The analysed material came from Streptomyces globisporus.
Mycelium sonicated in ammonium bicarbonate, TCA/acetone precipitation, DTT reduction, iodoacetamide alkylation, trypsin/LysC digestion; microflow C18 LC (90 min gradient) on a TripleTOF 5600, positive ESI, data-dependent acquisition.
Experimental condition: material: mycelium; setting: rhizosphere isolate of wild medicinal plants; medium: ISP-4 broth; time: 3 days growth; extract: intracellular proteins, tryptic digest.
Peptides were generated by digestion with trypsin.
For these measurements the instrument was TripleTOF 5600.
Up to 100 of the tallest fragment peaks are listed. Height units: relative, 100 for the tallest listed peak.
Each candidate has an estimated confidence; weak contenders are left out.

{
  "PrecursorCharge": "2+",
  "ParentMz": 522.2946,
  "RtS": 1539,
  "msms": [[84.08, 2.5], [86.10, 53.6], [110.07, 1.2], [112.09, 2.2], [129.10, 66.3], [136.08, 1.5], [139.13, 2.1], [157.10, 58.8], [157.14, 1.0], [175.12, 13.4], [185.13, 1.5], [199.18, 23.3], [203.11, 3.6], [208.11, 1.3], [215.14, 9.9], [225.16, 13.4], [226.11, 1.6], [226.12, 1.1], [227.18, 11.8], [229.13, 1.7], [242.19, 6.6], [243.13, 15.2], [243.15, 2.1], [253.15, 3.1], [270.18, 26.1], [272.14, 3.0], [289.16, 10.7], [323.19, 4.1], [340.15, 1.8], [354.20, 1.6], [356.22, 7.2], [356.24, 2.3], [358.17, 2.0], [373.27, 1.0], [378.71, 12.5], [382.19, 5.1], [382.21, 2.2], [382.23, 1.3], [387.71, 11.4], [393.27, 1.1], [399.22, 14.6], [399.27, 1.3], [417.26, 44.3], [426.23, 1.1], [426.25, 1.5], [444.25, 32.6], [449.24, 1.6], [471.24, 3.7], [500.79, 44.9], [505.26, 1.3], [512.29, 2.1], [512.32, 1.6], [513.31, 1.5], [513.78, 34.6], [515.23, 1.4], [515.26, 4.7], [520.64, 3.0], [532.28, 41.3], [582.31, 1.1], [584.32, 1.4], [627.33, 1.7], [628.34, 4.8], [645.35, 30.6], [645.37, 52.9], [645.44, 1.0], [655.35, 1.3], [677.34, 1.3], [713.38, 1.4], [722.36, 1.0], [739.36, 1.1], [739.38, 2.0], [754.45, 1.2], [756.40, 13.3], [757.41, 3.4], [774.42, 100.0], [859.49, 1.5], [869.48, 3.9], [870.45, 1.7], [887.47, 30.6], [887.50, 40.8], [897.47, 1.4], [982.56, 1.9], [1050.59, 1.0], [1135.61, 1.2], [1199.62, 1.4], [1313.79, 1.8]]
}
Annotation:
175.12,y1 +R
289.16,y2 +N
417.26,y3 +K
532.28,y4 +D
645.37,y5 +L
323.19,y5^2
774.42,y6 +E
387.71,y6^2
887.50,y7 +I
444.25,y7^2
157.10,b1 +(carb)-I
270.18,b2 +I
399.22,b3 +E
512.32,b4 +L
627.33,b5 +D
869.48,b7 +KN
272.14,y2-NH3
515.26,y4-NH3
628.34,y5-NH3
756.40,y6-H2O
378.71,y6-H2O^2
426.23,b7-H2O^2
129.10,a1
242.19,a2
513.78,precursor-NH3^2
215.14,IE-CO internal
243.13,IE internal
358.17,ELD internal
471.24,IELD internal
84.08,imm. K-NH3
86.10,imm. L/I
112.09,imm. R-NH3
Best candidate: (carb)-IIELDKNR
Estimated confidence: highly likely, 85%
Also possible: none found
Modifications: carbamylation on the N-terminus; Molecular formula: C44H78N14O15; Precursor error: -2.4 ppm; Explained intensity: 74%; Order not shown by the fragments: none